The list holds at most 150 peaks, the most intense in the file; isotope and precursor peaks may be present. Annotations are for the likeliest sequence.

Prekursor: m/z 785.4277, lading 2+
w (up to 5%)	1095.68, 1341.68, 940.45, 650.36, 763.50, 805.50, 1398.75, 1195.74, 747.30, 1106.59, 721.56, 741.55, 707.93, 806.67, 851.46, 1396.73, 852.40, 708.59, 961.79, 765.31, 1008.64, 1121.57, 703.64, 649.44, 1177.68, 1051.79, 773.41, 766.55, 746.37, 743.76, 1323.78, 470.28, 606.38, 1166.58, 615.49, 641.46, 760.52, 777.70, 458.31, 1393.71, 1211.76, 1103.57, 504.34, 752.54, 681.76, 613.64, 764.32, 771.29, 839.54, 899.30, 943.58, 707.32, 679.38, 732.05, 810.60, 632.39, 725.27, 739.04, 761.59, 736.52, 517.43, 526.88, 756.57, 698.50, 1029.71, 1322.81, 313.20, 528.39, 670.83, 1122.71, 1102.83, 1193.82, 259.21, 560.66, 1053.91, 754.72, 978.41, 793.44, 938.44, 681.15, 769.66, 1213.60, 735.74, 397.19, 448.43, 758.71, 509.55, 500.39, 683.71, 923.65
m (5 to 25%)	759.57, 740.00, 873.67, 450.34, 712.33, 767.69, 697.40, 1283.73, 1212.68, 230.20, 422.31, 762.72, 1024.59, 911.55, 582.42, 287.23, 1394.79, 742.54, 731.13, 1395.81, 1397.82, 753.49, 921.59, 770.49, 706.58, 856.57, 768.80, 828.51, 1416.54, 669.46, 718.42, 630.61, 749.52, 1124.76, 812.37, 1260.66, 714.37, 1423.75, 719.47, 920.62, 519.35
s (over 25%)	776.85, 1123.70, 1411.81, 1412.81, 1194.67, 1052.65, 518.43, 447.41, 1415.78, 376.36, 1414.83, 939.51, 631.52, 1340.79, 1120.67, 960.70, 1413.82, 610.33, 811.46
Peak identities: 376.36: y1 +K[TMT6plex], 447.41: y2 +A, 518.43: y3 +A, 631.52: y4 +L, 759.57: y5 +Q, 873.67: y6 +N, 960.70: y7 +S, 1120.67: y8 +C[Carbamidomethyl], 1283.73: y9 +Y, 287.23: b1 +[TMT6plex]-G, 450.34: b2 +Y, 610.33: b3 +C[Carbamidomethyl], 697.40: b4 +S, 811.46: b5 +N, 939.51: b6 +Q, 1052.65: b7 +L, 1123.70: b8 +A, 1194.67: b9 +A, 742.54: y5-17, 856.57: y6-17, 943.58: y7-17, 679.38: b4-18, 793.44: b5-18, 1106.59: b8-17, 1177.68: b9-17, 422.31: a2, 582.42: a3, 669.46: a4, 911.55: a6, 1024.59: a7, 1095.68: a8, 776.85: precursor-18^2, 448.43: y2 13C, 519.35: y3 13C, 632.39: y4 13C, 698.50: b4 13C, 760.52: y5 13C, 812.37: b5 13C, 940.45: b6 13C, 961.79: y7 13C, 1121.57: y8 13C, 1124.76: b8 13C, 1195.74: b9 13C
Sequence: [TMT6plex]-GYC[Carbamidomethyl]SNQLAAK[TMT6plex]
Match confidence: very high
Calculated monoisotopic mass: 1568.8387 Da
Precursor error: +1.4 ppm
Cleavages seen: 9 of 9
Order not fixed by the main ion series: none

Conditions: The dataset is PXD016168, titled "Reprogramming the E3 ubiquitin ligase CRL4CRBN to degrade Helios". The specimen is from Homo sapiens. Sample conditions: run type: fraction series; strain: Jurkat; material: cells; health: T-cell acute lymphoblastic leukemia cell line; time: 4 hours; tmt channels: vehicle (DMSO) x3, ALV1 1 µM, ALV2 1 µM; fraction: 19. Proteins were subjected to digestion with trypsin. Which instrument and fragmentation? Orbitrap Fusion Lumos and CID. Fragment masses are of low resolution, good to about 0.5 m/z.